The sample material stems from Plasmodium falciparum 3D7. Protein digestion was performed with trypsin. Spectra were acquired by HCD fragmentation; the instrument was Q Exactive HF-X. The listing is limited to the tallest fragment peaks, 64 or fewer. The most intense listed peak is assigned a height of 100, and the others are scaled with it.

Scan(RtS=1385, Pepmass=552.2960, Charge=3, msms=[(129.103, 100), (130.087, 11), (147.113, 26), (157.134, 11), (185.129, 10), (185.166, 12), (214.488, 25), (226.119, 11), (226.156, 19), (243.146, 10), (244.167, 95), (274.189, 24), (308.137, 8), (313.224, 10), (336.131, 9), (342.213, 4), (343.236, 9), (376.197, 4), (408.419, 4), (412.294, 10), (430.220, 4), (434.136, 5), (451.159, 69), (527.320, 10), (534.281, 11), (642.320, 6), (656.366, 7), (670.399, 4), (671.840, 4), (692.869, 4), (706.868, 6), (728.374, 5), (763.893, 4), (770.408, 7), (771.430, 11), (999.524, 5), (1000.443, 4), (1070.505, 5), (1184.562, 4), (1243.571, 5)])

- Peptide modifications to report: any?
  No.

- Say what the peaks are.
  129.103  y1-H2O
244.167  y2
147.113  y1
226.156  y2-H2O
771.430  y7
130.087  y1-NH3
527.320  b5
412.294  b4
313.224  b3
343.236  y3
656.366  b6
770.408  b7
728.374  y13++
1070.505  b10
999.524  y9
1243.571  y11
763.893  y14++
1184.562  b11
342.213  internal-NKV
671.840  y12++

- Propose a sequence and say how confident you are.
  KALVDENNGENKVPK (very strong, 99%)

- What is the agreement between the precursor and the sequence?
  The m/z should be 552.2968 in theory, so the error is -1.5 ppm.

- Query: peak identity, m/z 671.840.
  The identity of the m/z 671.840 peak is y12++: the last 12 residues (VDENNGENKVPK), charge 2+.

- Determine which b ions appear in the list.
  b3, b4, b5, b6, b7, b10 and b11.

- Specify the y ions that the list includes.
  y1, y2, y3, y7, y9, y11, y12, y13 and y14.